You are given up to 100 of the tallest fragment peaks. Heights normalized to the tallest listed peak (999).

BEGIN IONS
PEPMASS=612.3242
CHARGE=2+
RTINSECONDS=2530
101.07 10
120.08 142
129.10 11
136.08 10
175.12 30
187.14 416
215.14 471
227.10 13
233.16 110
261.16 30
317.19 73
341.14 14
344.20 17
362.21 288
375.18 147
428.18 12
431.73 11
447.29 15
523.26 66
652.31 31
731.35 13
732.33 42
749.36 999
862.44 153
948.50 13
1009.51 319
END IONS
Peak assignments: 175.12 (y1); 523.26 (y4); 652.31 (y5); 749.36 (y6); 375.18 (y6 2+); 862.44 (y7); 431.73 (y7 2+); 1009.51 (y8); 215.14 (b2); 362.21 (b3); 731.35 (y6-H2O); 732.33 (y6-NH3); 344.20 (b3-H2O); 187.14 (a2); 227.10 (int(PE)); 233.16 (int(LF-CO)); 261.16 (int(LF)); 341.14 (int(PEN)); 428.18 (int(PENS)); 120.08 (imm. F)
Putative peptide: TLFIPENSFR (high)
Calculated mass: 1222.6346 Da | Share of listed intensity explained: 96%

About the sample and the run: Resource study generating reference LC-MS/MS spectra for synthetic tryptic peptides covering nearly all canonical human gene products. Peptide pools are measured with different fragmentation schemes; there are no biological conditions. Conditions of this sample: run type: standard. The technique used to fragment the peptides was HCD. Material: synthetic peptides.